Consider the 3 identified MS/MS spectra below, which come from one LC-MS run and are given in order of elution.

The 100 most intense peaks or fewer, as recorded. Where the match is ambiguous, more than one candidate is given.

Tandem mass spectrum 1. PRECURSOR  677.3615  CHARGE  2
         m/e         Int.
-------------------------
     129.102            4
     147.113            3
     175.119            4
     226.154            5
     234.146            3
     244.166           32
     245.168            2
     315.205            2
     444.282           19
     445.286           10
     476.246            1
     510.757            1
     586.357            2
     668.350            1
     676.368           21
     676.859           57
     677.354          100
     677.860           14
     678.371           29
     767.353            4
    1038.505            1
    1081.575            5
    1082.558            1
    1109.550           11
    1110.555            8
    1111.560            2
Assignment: VRHC[+57.0215]VDIASAPK isolated at M+1
Probability correct: 90%
Elemental formula: C57H97N19O17S; Backbone bonds with an ion: 5 of 11; Residues the ladder does not order: V1-D6, I7-A8
Labelled peaks: 129.10 y1-18, 147.11 y1, 226.15 y2-18, 244.17 y2, 245.17 y2 isotope, 315.21 y3, 476.25 b8^2, 510.76 b9-18^2, 586.36 y6, 668.35 prec-17^2, 676.86 prec^2, 677.35 prec^2 isotope, 677.86 prec^2 2nd isotope, 767.35 b6, 1038.51 b9, 1109.55 b10, 1110.56 b10 isotope, 1111.56 b10 2nd isotope

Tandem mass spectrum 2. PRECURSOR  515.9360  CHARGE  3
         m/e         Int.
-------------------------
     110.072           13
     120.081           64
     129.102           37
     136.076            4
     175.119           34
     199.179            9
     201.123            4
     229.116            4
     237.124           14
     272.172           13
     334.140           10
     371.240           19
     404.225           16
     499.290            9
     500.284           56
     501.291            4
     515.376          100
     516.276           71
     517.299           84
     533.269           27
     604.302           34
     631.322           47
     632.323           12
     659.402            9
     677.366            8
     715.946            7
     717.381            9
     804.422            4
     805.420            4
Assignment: LDAEAQISLAEASAR isolated at M+1
Probability correct: 99%
Elemental formula: C64H109N19O25; Backbone bonds with an ion: 7 of 14; Residues the ladder does not order: L1-D2, A3-I7, A12-A14
Labelled peaks: 175.12 y1, 201.12 a2, 229.12 b2, 404.23 y4, 533.27 y5, 604.30 y6, 717.38 y7, 804.42 y8, 805.42 y8 isotope

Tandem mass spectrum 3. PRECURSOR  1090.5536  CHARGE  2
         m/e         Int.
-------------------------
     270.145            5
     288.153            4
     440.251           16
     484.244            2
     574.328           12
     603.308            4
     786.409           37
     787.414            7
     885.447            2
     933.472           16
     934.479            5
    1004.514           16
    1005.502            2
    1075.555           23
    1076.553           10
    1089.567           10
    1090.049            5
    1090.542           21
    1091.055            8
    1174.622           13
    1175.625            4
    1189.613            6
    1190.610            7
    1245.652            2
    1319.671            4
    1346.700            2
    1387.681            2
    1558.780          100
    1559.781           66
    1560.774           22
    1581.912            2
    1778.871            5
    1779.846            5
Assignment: SVTLGYPDTAVAAFPDAVTQR isolated at M+1
Probability correct: 99%
Elemental formula: C97H151N25O32; Backbone bonds with an ion: 11 of 20; Residues the ladder does not order: S1-T3, G5-Y6, P7-D8, P15-D16, A17-R21
Labelled peaks: 270.15 b3-18, 288.15 b3, 440.25 b5-18, 574.33 y5, 603.31 b6-18, 786.41 y7, 787.41 y7 isotope, 933.47 y8, 934.48 y8 isotope, 1004.51 y9, 1005.50 b10, 1075.56 y10, 1076.55 y10 isotope, 1090.05 prec^2, 1090.54 prec^2 isotope, 1174.62 y11, 1175.63 y11 isotope, 1245.65 y12, 1346.70 y13, 1558.78 y15, 1559.78 y15 isotope, 1560.77 y15 2nd isotope, 1778.87 y17

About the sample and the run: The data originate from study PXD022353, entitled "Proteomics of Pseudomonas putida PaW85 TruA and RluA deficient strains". organism=Pseudomonas putida KT2440. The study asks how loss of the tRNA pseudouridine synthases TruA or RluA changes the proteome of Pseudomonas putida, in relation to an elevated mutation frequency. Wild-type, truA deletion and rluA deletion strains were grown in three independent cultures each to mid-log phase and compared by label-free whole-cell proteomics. Sample details: strain: PaW85 (KT2440 isogenic); material: whole cells; genotype: truA deletion; medium: M9 glucose + casamino acids; time: mid-log phase. The digesting enzyme was trypsin. Analysis was carried out on LTQ Orbitrap XL.